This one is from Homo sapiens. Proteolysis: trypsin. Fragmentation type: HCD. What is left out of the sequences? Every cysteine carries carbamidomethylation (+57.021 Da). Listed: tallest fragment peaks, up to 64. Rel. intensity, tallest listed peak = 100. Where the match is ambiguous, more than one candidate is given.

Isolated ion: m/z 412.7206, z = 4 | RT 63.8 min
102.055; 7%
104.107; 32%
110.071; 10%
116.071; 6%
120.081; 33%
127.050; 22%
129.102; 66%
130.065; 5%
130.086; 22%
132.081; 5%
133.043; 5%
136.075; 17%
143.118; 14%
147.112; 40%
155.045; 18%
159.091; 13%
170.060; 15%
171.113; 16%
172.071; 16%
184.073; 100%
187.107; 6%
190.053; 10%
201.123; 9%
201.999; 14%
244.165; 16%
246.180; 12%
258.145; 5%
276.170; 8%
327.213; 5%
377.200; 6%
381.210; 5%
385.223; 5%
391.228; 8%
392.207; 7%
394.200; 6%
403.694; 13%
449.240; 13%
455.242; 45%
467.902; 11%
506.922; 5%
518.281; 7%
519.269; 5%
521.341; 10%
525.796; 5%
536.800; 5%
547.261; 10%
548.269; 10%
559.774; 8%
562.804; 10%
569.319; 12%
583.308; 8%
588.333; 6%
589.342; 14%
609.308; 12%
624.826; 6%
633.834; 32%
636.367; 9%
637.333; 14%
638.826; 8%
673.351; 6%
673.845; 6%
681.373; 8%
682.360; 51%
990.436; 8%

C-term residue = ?
Lysine [K].

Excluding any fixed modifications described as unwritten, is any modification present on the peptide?
No, there is none to report.

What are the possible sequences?
LGNPTDRNVCFKVK
How sure: 99%

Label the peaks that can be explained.
y1-18 = 129.10, y11^2 = 682.36, y11^3 = 455.24, y1 = 147.11, Imm-F = 120.08, y10^2 = 633.83, y1-17 = 130.09, b2 = 171.11, a2 = 143.12, y2 = 246.18, y4 = 521.34, y9^2 = 583.31, y5 = 681.37, y11-17^2 = 673.85, y11-18^2 = 673.35, y10-18^2 = 624.83, Imm-C(cam) = 133.04, y8^2 = 525.80

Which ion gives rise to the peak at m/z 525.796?
For m/z 525.796, the assignment is y8^2: the last 8 residues (RNVCFKVK), charge 2+.